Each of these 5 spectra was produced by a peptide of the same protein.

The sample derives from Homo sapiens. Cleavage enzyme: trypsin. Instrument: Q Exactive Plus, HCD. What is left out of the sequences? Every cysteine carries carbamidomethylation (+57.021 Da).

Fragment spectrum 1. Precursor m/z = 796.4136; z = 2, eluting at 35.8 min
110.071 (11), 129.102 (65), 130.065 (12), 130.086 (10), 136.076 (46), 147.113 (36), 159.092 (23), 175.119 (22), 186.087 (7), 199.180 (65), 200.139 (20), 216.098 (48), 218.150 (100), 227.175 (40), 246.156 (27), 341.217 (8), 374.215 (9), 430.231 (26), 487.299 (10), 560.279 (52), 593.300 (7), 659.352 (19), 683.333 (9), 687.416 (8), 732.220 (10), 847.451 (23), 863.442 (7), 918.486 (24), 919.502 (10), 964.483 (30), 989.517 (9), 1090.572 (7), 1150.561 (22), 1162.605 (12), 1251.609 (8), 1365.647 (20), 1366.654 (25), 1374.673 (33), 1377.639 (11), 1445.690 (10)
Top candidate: LLNTWTNRYPDAK, 0.99
Peak annotations: 147.11 (y1); 218.15 (y2); 430.23 (y4); 593.30 (y5); 863.44 (y7); 964.48 (y8); 1150.56 (y9); 1251.61 (y10); 1365.65 (y11); 683.33 (y11++); 227.18 (b2); 341.22 (b3); 1162.61 (b9); 1374.67 (b11); 1445.69 (b12); 129.10 (y1-H2O); 130.09 (y1-NH3); 200.14 (y2-H2O); 199.18 (a2); 216.10 (internal NT); 136.08 (Imm-Y); 159.09 (Imm-W); 1366.65 (y11 13C)

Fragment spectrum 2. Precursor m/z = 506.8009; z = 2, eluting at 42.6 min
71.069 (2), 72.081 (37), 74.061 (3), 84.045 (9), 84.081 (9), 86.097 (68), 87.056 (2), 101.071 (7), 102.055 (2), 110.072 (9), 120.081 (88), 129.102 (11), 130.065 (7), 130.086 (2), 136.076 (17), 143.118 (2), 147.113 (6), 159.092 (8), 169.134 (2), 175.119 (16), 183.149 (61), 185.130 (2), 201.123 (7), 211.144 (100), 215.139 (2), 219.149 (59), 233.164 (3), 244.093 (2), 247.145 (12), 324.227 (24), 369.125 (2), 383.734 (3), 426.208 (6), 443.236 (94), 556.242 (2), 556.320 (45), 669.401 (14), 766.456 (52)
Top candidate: FVPLLPGNR, 0.99
Peak annotations: 175.12 (y1); 443.24 (y4); 556.32 (y5); 669.40 (y6); 766.46 (y7); 383.73 (y7++); 247.15 (b2); 426.21 (y4-NH3); 219.15 (a2); 183.15 (internal PL-CO); 211.14 (internal PL); 324.23 (internal PLL); 72.08 (Imm-V); 86.10 (Imm-L/I); 87.06 (Imm-N); 120.08 (Imm-F)

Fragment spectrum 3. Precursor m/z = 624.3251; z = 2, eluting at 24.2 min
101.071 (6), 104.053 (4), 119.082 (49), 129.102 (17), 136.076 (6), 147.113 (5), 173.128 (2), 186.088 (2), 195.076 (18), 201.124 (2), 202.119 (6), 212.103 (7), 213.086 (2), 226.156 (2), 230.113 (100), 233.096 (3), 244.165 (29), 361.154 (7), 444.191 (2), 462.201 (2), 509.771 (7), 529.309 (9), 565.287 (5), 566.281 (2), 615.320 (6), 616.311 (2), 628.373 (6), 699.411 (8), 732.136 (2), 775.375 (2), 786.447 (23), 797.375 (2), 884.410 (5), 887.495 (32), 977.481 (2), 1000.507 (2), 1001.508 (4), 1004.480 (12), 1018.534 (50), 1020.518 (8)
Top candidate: TQMTSAVREPK, 0.99
Peak annotations: 147.11 (y1); 244.17 (y2); 529.31 (y4); 628.37 (y5); 699.41 (y6); 786.45 (y7); 887.50 (y8); 1018.53 (y9); 509.77 (y9++); 230.11 (b2); 361.15 (b3); 462.20 (b4); 1004.48 (b9); 129.10 (y1-H2O); 226.16 (y2-H2O); 1001.51 (y9-NH3); 565.29 (y10-NH3++); 212.10 (b2-H2O); 213.09 (b2-NH3); 444.19 (b4-H2O); 202.12 (a2); 615.32 (precursor-H2O++); 233.10 (internal MT); 101.07 (Imm-Q); 104.05 (Imm-M)

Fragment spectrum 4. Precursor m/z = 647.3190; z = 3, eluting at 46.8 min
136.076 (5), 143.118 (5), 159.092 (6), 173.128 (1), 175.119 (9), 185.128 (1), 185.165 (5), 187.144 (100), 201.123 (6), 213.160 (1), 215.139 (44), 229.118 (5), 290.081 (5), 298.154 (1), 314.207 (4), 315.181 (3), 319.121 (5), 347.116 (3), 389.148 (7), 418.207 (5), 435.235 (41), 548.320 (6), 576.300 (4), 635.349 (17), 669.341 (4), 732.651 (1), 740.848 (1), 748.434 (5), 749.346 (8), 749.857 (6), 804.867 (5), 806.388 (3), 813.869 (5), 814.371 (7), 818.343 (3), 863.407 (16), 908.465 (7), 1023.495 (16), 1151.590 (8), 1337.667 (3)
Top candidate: TLVECWKDCLSIPYR, 0.99
Peak annotations: 175.12 (y1); 435.24 (y3); 548.32 (y4); 635.35 (y5); 748.43 (y6); 908.47 (y7); 1023.50 (y8); 1151.59 (y9); 576.30 (y9++); 1337.67 (y10); 669.34 (y10++); 749.35 (y11++); 813.87 (y12++); 863.41 (y13++); 215.14 (b2); 314.21 (b3); 418.21 (y3-NH3); 804.87 (y12-H2O++); 187.14 (a2); 173.13 (internal LS-CO); 185.17 (internal LV-CO); 201.12 (internal LS); 213.16 (internal LV); 229.12 (internal VE); 290.08 (internal EC); 315.18 (internal WK); 319.12 (internal CW-CO); 347.12 (internal CW); 389.15 (internal VEC); 136.08 (Imm-Y); 159.09 (Imm-W); 814.37 (y12++ 13C)

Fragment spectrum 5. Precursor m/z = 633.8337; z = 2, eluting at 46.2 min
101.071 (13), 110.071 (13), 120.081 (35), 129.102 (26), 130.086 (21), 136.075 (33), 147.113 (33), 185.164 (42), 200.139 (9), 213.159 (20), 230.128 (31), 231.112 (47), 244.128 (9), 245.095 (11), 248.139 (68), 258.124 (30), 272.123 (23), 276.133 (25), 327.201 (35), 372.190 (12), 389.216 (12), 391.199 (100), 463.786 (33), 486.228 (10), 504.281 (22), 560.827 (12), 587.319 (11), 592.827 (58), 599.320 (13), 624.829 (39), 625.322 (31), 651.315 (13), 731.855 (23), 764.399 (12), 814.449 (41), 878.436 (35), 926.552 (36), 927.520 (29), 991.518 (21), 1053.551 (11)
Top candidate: QFINLM(+15.99)LPM(+15.99)K, 0.99
Peak annotations: 147.11 (y1); 391.20 (y3); 504.28 (y4); 651.32 (y5); 764.40 (y6); 878.44 (y7); 991.52 (y8); 276.13 (b2); 389.22 (b3); 129.10 (y1-H2O); 130.09 (y1-NH3); 327.20 (y3-CH4SO); 587.32 (y5-CH4SO); 814.45 (y7-CH4SO); 927.52 (y8-CH4SO); 258.12 (b2-H2O); 372.19 (b3-NH3); 486.23 (b4-NH3); 599.32 (b5-NH3); 101.07 (a1); 248.14 (a2); 624.83 (precursor-H2O++); 625.32 (precursor-NH3++); 245.10 (internal PM(+15.99)); 120.08 (Imm-F)

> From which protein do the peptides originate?
DNA-dependent protein kinase catalytic subunit (PRKDC, P78527).